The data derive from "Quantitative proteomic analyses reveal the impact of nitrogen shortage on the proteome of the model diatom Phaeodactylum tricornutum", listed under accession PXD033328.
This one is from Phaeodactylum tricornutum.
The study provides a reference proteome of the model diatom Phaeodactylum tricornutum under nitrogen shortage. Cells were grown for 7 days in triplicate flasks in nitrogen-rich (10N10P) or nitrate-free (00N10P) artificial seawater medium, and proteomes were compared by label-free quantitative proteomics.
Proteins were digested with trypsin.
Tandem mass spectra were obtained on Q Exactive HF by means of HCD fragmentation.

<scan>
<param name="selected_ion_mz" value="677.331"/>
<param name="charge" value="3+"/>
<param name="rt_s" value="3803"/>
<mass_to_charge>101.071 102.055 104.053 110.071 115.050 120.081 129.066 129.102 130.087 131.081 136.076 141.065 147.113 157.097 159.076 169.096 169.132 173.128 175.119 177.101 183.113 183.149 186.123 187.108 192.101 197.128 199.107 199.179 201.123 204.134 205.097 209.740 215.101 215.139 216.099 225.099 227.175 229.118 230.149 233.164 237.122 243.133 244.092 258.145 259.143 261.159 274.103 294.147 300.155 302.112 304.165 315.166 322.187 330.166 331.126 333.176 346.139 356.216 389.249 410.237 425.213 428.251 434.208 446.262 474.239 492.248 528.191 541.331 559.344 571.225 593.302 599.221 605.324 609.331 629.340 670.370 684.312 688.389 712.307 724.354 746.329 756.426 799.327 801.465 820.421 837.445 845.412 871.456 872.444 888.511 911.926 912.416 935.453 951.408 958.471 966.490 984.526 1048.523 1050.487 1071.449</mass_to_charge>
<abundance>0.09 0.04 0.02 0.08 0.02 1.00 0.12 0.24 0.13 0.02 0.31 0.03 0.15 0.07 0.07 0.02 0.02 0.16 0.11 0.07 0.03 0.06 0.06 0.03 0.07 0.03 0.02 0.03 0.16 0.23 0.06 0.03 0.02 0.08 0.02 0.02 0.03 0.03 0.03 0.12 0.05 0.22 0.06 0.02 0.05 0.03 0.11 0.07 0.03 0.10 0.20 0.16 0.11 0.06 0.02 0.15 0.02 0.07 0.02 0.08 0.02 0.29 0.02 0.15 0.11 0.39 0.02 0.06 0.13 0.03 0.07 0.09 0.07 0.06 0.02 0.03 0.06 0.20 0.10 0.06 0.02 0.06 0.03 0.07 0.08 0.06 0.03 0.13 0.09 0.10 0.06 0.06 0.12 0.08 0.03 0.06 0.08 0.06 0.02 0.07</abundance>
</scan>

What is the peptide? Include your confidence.
AGDMSHISTGGGASLELLEGK, probability 0.99

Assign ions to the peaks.
| m/z | ion |
|---|---|
| 101.071 | a2 |
| 102.055 | immonium E |
| 104.053 | immonium M |
| 110.071 | immonium H |
| 129.066 | b2 |
| 129.102 | y1-H2O |
| 130.087 | y1-NH3 |
| 147.113 | y1 |
| 186.123 | y2-H2O |
| 187.108 | y2-NH3 |
| 204.134 | y2 |
| 216.099 | a3 |
| 244.092 | b3 |
| 300.155 | int. LEG |
| 315.166 | y3-H2O |
| 330.166 | int. SLE |
| 333.176 | y3 |
| 356.216 | int. LEL |
| 425.213 | int. SHIS |
| 428.251 | y4-H2O |
| 446.262 | y4 |
| 541.331 | y5-H2O |
| 559.344 | y5 |
| 571.225 | a6 |
| 599.221 | b6 |
| 670.370 | y6-H2O |
| 684.312 | a7 |
| 688.389 | y6 |
| 712.307 | b7 |
| 801.465 | y7 |
| 888.511 | y8 |
| 1071.449 | b12 |